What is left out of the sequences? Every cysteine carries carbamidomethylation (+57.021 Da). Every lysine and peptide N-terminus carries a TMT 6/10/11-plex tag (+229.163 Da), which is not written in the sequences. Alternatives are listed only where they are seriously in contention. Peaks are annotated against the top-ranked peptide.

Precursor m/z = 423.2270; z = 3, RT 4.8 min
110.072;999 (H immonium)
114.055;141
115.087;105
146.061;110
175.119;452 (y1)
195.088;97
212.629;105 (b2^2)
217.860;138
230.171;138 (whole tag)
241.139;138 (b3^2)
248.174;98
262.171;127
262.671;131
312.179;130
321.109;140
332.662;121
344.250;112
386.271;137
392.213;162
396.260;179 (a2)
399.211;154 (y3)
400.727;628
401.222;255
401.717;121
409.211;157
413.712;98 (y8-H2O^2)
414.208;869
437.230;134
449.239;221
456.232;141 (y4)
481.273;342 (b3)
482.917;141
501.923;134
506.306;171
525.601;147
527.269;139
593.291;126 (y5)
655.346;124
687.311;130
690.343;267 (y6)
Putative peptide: GHGPPHGHSR
Posterior probability: 0.99
Molecular formula: C51[13C]4H83N20[15N]O14
Matched intensity: 38%
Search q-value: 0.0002

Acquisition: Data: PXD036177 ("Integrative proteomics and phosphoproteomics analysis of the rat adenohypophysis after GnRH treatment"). This one is from Rattus norvegicus. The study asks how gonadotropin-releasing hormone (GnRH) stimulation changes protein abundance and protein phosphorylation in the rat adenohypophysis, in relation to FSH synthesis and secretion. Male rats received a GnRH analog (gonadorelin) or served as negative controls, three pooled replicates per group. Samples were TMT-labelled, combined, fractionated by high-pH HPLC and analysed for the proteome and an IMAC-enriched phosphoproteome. Peptides were generated by digestion with trypsin. Fragment spectra were generated by HCD and measured on Q Exactive HF.